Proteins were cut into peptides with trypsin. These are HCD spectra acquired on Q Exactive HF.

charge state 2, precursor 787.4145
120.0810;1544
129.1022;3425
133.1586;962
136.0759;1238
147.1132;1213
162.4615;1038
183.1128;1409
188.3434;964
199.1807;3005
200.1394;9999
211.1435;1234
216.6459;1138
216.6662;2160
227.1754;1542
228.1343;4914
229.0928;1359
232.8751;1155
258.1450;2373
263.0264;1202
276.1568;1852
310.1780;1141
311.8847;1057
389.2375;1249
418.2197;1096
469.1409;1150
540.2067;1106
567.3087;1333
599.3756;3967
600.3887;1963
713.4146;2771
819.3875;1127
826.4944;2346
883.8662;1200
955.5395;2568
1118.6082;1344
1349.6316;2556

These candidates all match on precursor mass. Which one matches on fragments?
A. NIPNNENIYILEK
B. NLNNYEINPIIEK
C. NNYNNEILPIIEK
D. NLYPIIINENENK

It's B: NLNNYEINPIIEK. In terms of matched b and y ions, the counts are 4 for A, 9 for B, 5 for C and 2 for D.

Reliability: 99%
Annotation: y1-H2O at 129.1022, imm Y at 136.0759, y1 at 147.1132, int II-CO at 199.1807, a2 at 200.1394, int PI at 211.1435, int II at 227.1754, b2 at 228.1343, int NN at 229.0928, y2-H2O at 258.1450, y2 at 276.1568, y3 at 389.2375, y5 at 599.3756, y6 at 713.4146, y7 at 826.4944, y8 at 955.5395, y9 at 1118.6082